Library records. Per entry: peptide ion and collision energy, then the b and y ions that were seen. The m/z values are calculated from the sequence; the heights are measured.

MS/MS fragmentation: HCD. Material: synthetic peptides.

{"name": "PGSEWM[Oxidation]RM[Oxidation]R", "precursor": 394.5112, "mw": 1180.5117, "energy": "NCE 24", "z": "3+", "ms2": [
  {"mass": 542.737, "h": 100, "assignment": "y8++"},
  {"mass": 514.226, "h": 20, "assignment": "y7++"},
  {"mass": 155.081, "h": 5, "assignment": "b2"},
  {"mass": 406.189, "h": 5, "assignment": "y5++"},
  {"mass": 371.156, "h": 2, "assignment": "b4"}
]}

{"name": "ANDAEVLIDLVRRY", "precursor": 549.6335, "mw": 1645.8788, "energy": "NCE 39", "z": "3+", "ms2": [
  {"mass": 353.722, "h": 100, "assignment": "y5++"},
  {"mass": 573.853, "h": 95, "assignment": "y9++"},
  {"mass": 638.375, "h": 85, "assignment": "y10++"},
  {"mass": 673.893, "h": 71, "assignment": "y11++"},
  {"mass": 731.407, "h": 65, "assignment": "y12++"},
  {"mass": 524.319, "h": 64, "assignment": "y8++"},
  {"mass": 186.087, "h": 37, "assignment": "b2"},
  {"mass": 301.114, "h": 35, "assignment": "b3"},
  {"mass": 467.777, "h": 19, "assignment": "y7++"},
  {"mass": 706.436, "h": 12, "assignment": "y5"},
  {"mass": 788.428, "h": 12, "assignment": "y13++"},
  {"mass": 411.235, "h": 9, "assignment": "y6++"},
  {"mass": 338.182, "h": 8, "assignment": "y2"},
  {"mass": 821.463, "h": 5, "assignment": "y6"},
  {"mass": 934.547, "h": 4, "assignment": "y7"},
  {"mass": 593.352, "h": 3, "assignment": "y4"},
  {"mass": 1047.631, "h": 3, "assignment": "y8"},
  {"mass": 372.151, "h": 2, "assignment": "b4"},
  {"mass": 494.283, "h": 1, "assignment": "y3"}
]}

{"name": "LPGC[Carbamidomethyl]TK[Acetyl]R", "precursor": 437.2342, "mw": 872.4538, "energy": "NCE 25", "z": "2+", "ms2": [
  {"mass": 380.692, "h": 100, "assignment": "y6++"},
  {"mass": 663.324, "h": 17, "assignment": "y5"},
  {"mass": 760.377, "h": 11, "assignment": "y6"},
  {"mass": 211.144, "h": 3, "assignment": "b2"},
  {"mass": 446.272, "h": 2, "assignment": "y3"},
  {"mass": 606.303, "h": 2, "assignment": "y4"}
]}

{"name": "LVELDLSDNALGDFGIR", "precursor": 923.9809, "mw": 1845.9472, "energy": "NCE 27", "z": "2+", "ms2": [
  {"mass": 1164.564, "h": 100, "assignment": "y11"},
  {"mass": 1392.675, "h": 57, "assignment": "y13"},
  {"mass": 664.341, "h": 53, "assignment": "y6"},
  {"mass": 342.202, "h": 52, "assignment": "b3"},
  {"mass": 1277.648, "h": 41, "assignment": "y12"},
  {"mass": 1077.532, "h": 40, "assignment": "y10"},
  {"mass": 213.160, "h": 38, "assignment": "b2"},
  {"mass": 570.313, "h": 32, "assignment": "b5"},
  {"mass": 777.425, "h": 31, "assignment": "y7"},
  {"mass": 492.293, "h": 29, "assignment": "y4"},
  {"mass": 962.505, "h": 27, "assignment": "y9"},
  {"mass": 1505.759, "h": 25, "assignment": "y14"},
  {"mass": 848.462, "h": 17, "assignment": "y8"},
  {"mass": 1634.802, "h": 17, "assignment": "y15"},
  {"mass": 345.224, "h": 14, "assignment": "y3"},
  {"mass": 455.286, "h": 10, "assignment": "b4"},
  {"mass": 683.397, "h": 10, "assignment": "b6"},
  {"mass": 1070.536, "h": 10, "assignment": "b10"},
  {"mass": 175.119, "h": 9, "assignment": "y1"},
  {"mass": 607.320, "h": 9, "assignment": "y5"},
  {"mass": 817.905, "h": 7, "assignment": "y15++"},
  {"mass": 639.328, "h": 4, "assignment": "y12++"},
  {"mass": 753.383, "h": 4, "assignment": "y14++"},
  {"mass": 288.203, "h": 3, "assignment": "y2"},
  {"mass": 770.429, "h": 3, "assignment": "b7"},
  {"mass": 867.439, "h": 3, "assignment": "y16++"},
  {"mass": 885.456, "h": 2, "assignment": "b8"},
  {"mass": 999.499, "h": 2, "assignment": "b9"},
  {"mass": 1183.620, "h": 2, "assignment": "b11"}
]}

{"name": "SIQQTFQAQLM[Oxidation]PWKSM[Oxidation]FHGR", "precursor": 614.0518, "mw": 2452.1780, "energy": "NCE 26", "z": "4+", "ms2": [
  {"mass": 581.285, "h": 100, "assignment": "y9++"},
  {"mass": 810.892, "h": 68, "assignment": "y13++"},
  {"mass": 201.123, "h": 58, "assignment": "b2"},
  {"mass": 711.344, "h": 46, "assignment": "y11++"},
  {"mass": 654.802, "h": 44, "assignment": "y10++"},
  {"mass": 775.374, "h": 30, "assignment": "y12++"},
  {"mass": 874.922, "h": 30, "assignment": "y14++"},
  {"mass": 632.640, "h": 28, "assignment": "y15+++"},
  {"mass": 540.931, "h": 25, "assignment": "y13+++"},
  {"mass": 329.182, "h": 24, "assignment": "b3"},
  {"mass": 751.695, "h": 24, "assignment": "y18+++"},
  {"mass": 558.288, "h": 22, "assignment": "b5"},
  {"mass": 666.322, "h": 22, "assignment": "y16+++"},
  {"mass": 583.617, "h": 21, "assignment": "y14+++"},
  {"mass": 709.008, "h": 16, "assignment": "y17+++"},
  {"mass": 948.456, "h": 15, "assignment": "y15++"},
  {"mass": 457.241, "h": 12, "assignment": "b4"},
  {"mass": 175.119, "h": 11, "assignment": "y1"},
  {"mass": 474.565, "h": 11, "assignment": "y11+++"},
  {"mass": 705.357, "h": 10, "assignment": "b6"},
  {"mass": 998.980, "h": 10, "assignment": "y16++"},
  {"mass": 517.252, "h": 6, "assignment": "y12+++"},
  {"mass": 833.415, "h": 5, "assignment": "b7"},
  {"mass": 878.430, "h": 4, "assignment": "y7"},
  {"mass": 232.140, "h": 3, "assignment": "y2"},
  {"mass": 387.859, "h": 3, "assignment": "y9+++"},
  {"mass": 436.871, "h": 3, "assignment": "y10+++"},
  {"mass": 439.719, "h": 3, "assignment": "y7++"},
  {"mass": 516.268, "h": 3, "assignment": "y4"},
  {"mass": 532.758, "h": 3, "assignment": "y8++"}
]}

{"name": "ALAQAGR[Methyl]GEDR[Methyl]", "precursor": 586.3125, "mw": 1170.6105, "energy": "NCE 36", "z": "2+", "ms2": [
  {"mass": 189.135, "h": 100, "assignment": "y1"},
  {"mass": 983.490, "h": 67, "assignment": "b10"},
  {"mass": 304.162, "h": 63, "assignment": "y2"},
  {"mass": 185.128, "h": 61, "assignment": "b2"},
  {"mass": 868.464, "h": 37, "assignment": "b9"},
  {"mass": 490.226, "h": 31, "assignment": "y4"},
  {"mass": 256.166, "h": 16, "assignment": "b3"},
  {"mass": 384.224, "h": 10, "assignment": "b4"},
  {"mass": 494.252, "h": 9, "assignment": "y9++"},
  {"mass": 550.794, "h": 7, "assignment": "y10++"},
  {"mass": 394.704, "h": 6, "assignment": "y7++"},
  {"mass": 458.733, "h": 5, "assignment": "y8++"},
  {"mass": 455.261, "h": 4, "assignment": "b5"},
  {"mass": 682.399, "h": 4, "assignment": "b7"},
  {"mass": 359.186, "h": 3, "assignment": "y6++"},
  {"mass": 433.204, "h": 3, "assignment": "y3"},
  {"mass": 330.675, "h": 2, "assignment": "y5++"}
]}

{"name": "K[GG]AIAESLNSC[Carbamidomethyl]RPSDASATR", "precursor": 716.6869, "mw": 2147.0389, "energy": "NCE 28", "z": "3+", "ms2": [
  {"mass": 917.939, "h": 100, "assignment": "y17++"},
  {"mass": 861.397, "h": 93, "assignment": "y16++"},
  {"mass": 953.458, "h": 28, "assignment": "y18++"},
  {"mass": 825.879, "h": 26, "assignment": "y15++"},
  {"mass": 427.266, "h": 25, "assignment": "b3"},
  {"mass": 761.357, "h": 21, "assignment": "y14++"},
  {"mass": 314.182, "h": 17, "assignment": "b2"},
  {"mass": 505.273, "h": 9, "assignment": "y5"},
  {"mass": 498.303, "h": 5, "assignment": "b4"},
  {"mass": 661.299, "h": 5, "assignment": "y12++"},
  {"mass": 717.841, "h": 5, "assignment": "y13++"},
  {"mass": 627.346, "h": 4, "assignment": "b5"},
  {"mass": 804.385, "h": 3, "assignment": "y8"},
  {"mass": 822.394, "h": 3, "assignment": "b14++"},
  {"mass": 175.119, "h": 2, "assignment": "y1"},
  {"mass": 604.278, "h": 2, "assignment": "y11++"},
  {"mass": 707.332, "h": 2, "assignment": "y7"},
  {"mass": 560.762, "h": 1, "assignment": "y10++"}
]}

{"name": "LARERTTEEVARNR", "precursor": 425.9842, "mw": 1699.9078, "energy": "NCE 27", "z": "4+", "ms2": [
  {"mass": 543.781, "h": 100, "assignment": "b9++"},
  {"mass": 308.188, "h": 86, "assignment": "y5++"},
  {"mass": 411.222, "h": 64, "assignment": "y10+++"},
  {"mass": 479.259, "h": 35, "assignment": "b8++"},
  {"mass": 372.709, "h": 28, "assignment": "y6++"},
  {"mass": 538.278, "h": 27, "assignment": "y9++"},
  {"mass": 414.738, "h": 26, "assignment": "b7++"},
  {"mass": 509.606, "h": 24, "assignment": "b13+++"},
  {"mass": 175.119, "h": 17, "assignment": "y1"},
  {"mass": 313.690, "h": 17, "assignment": "b5++"},
  {"mass": 471.592, "h": 15, "assignment": "b12+++"},
  {"mass": 487.754, "h": 15, "assignment": "y8++"},
  {"mass": 437.230, "h": 12, "assignment": "y7++"},
  {"mass": 454.236, "h": 11, "assignment": "y11+++"},
  {"mass": 593.315, "h": 11, "assignment": "b10++"},
  {"mass": 470.272, "h": 9, "assignment": "b4"},
  {"mass": 289.162, "h": 8, "assignment": "y2"},
  {"mass": 364.214, "h": 6, "assignment": "b6++"},
  {"mass": 185.128, "h": 3, "assignment": "b2"},
  {"mass": 362.856, "h": 3, "assignment": "b9+++"},
  {"mass": 506.269, "h": 3, "assignment": "y12+++"},
  {"mass": 319.842, "h": 2, "assignment": "b8+++"},
  {"mass": 341.230, "h": 2, "assignment": "b3"}
]}